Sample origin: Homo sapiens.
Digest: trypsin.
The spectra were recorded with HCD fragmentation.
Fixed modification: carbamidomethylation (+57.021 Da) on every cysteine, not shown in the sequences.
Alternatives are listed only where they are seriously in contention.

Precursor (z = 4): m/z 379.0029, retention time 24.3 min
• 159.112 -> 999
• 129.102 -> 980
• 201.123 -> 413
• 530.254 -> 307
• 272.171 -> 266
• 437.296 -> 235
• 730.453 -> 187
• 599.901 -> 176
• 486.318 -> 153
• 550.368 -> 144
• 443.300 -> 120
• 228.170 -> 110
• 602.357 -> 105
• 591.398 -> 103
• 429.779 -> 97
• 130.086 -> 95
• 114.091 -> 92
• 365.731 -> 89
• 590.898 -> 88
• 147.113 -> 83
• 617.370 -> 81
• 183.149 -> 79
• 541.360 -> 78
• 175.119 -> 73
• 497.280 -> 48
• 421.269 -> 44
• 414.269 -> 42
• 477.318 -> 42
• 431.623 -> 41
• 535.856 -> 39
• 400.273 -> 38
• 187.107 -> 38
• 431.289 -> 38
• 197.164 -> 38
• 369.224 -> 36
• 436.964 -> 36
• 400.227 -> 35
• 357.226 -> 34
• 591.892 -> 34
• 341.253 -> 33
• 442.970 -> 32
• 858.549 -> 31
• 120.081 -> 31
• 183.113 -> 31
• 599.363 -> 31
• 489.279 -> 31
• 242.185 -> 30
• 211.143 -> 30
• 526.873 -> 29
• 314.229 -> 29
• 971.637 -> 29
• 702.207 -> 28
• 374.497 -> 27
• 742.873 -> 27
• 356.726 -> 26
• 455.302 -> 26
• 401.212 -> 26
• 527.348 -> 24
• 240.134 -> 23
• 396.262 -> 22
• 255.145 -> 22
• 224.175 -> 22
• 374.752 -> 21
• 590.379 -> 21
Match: SVKVKIKLGRKEK (99%)
Modifications: none | Matched intensity: 62% | Backbone bonds with an ion: 8 of 12 | Species: Homo sapiens | Precursor neutral mass: 1511.982 Da
What each peak is:
• 159.112 -> 999 <a2>
• 129.102 -> 980 <y1-H2O>
• 201.123 -> 413 <?>
• 530.254 -> 307 <?>
• 272.171 -> 266 <?>
• 437.296 -> 235 <?>
• 730.453 -> 187 <y6>
• 599.901 -> 176 <y10++>
• 486.318 -> 153 <y8++>
• 550.368 -> 144 <y9++>
• 443.300 -> 120 <?>
• 228.170 -> 110 <int. VK>
• 602.357 -> 105 <?>
• 591.398 -> 103 <y10-H2O++ M+1>
• 429.779 -> 97 <y7++>
• 130.086 -> 95 <y1-NH3>
• 114.091 -> 92 <?>
• 365.731 -> 89 <y6++>
• 590.898 -> 88 <y10-H2O++>
• 147.113 -> 83 <y1>
• 617.370 -> 81 <y5>
• 183.149 -> 79 <?>
• 541.360 -> 78 <y9-H2O++>
• 175.119 -> 73 <?>
• 497.280 -> 48 <?>
• 421.269 -> 44 <y7-NH3++>
• 414.269 -> 42 <b4>
• 477.318 -> 42 <y8-H2O++>
• 431.623 -> 41 <?>
• 535.856 -> 39 <?>
• 400.273 -> 38 <y10+++>
• 187.107 -> 38 <b2>
• 431.289 -> 38 <?>
• 197.164 -> 38 <?>
• 369.224 -> 36 <?>
• 436.964 -> 36 <?>
• 400.227 -> 35 <?>
• 357.226 -> 34 <?>
• 591.892 -> 34 <?>
• 341.253 -> 33 <int. VKI>
• 442.970 -> 32 <y11+++>
• 858.549 -> 31 <y7>
• 120.081 -> 31 <?>
• 183.113 -> 31 <?>
• 599.363 -> 31 <y5-H2O>
• 489.279 -> 31 <?>
• 242.185 -> 30 <int. KI>
• 211.143 -> 30 <?>
• 526.873 -> 29 <?>
• 314.229 -> 29 <?>
• 971.637 -> 29 <y8>
• 702.207 -> 28 <?>
• 374.497 -> 27 <precursor-H2O++++>
• 742.873 -> 27 <?>
• 356.726 -> 26 <y6-H2O++>
• 455.302 -> 26 <?>
• 401.212 -> 26 <?>
• 527.348 -> 24 <?>
• 240.134 -> 23 <?>
• 396.262 -> 22 <b4-H2O>
• 255.145 -> 22 <?>
• 224.175 -> 22 <?>
• 374.752 -> 21 <precursor-H2O++++ M+1>
• 590.379 -> 21 <?>